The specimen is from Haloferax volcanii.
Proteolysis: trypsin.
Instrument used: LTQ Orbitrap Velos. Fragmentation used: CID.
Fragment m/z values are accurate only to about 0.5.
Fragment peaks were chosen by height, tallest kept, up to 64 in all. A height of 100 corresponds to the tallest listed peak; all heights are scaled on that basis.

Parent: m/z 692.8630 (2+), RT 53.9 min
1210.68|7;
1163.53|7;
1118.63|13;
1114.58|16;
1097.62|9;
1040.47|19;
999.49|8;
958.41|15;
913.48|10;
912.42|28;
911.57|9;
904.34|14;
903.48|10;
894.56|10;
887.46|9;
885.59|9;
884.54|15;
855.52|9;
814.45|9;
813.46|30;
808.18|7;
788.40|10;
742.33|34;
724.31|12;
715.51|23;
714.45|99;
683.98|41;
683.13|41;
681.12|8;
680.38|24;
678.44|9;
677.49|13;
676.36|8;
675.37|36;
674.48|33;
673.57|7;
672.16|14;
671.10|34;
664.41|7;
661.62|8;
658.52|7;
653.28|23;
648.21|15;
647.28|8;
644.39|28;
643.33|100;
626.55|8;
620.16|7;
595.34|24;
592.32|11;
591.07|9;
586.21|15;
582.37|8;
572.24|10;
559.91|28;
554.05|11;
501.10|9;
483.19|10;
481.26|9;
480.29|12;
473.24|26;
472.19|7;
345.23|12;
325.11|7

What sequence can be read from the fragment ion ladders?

The neutral mass is 1383.711 Da for the 2+ precursor at m/z 692.8630.

y series, read from the C-terminus, starting from water plus a proton (19.018):
y 345.23: +326.21 = a gap consistent with Y + Y
y 473.24: +128.01 = K/Q
y 586.21: +112.97 = L/I
y 643.33: +57.12 = G
y 714.45: +71.12 = A
y 813.46: +99.01 = V
y 884.54: +71.08 = A
y 999.49: +114.95 = D
y 1114.58: +115.09 = D
MH+ - last y ion: 270.14 = a gap that may be N + R (this step gives no order)

b ladder from the N-terminus, baseline proton = 1.007:
b 501.10: +500.09 = an open gap
b 572.24: +71.14 = A
b 742.33: +170.09 = a gap that may be A + V, or G + L/I (this step gives no order)
b 912.42: +170.09 = a gap that may be A + V, or G + L/I (this step gives no order)
b 1040.47: +128.05 = K/Q
b 1210.68: +170.21 = a gap that may be A + V, or G + L/I (this step gives no order)
Spacing between the final b ion and MH+ minus water: 156.03 = R

Putting the steps together: [270.14]DDAVAGL(K/Q)[170.21]R. This is not a full sequence. Leu and Ile weigh the same, so both are written L.

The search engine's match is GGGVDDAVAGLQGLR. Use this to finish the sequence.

- GGGV: calculated 270.133, observed 270.14
- GL: calculated 170.106, observed 170.21
The peptide's calculated mass is 1383.711 Da.

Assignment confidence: 99%
Peak annotations: 345.23 = y3, 473.24 = y4, 483.19 = b6-H2O, 501.10 = b6, 572.24 = b7, 586.21 = y5, 643.33 = y6, 644.39 = y6 13C, 653.28 = b8-H2O, 664.41 = y14^2, 714.45 = y7, 715.51 = y7 13C, 724.31 = b9-H2O, 742.33 = b9, 813.46 = y8, 814.45 = y8 13C, 884.54 = y9, 885.59 = y9 13C, 912.42 = b11, 913.48 = b11 13C, 999.49 = y10, 1040.47 = b12, 1097.62 = b13 or y11-NH3, 1114.58 = y11, 1210.68 = b14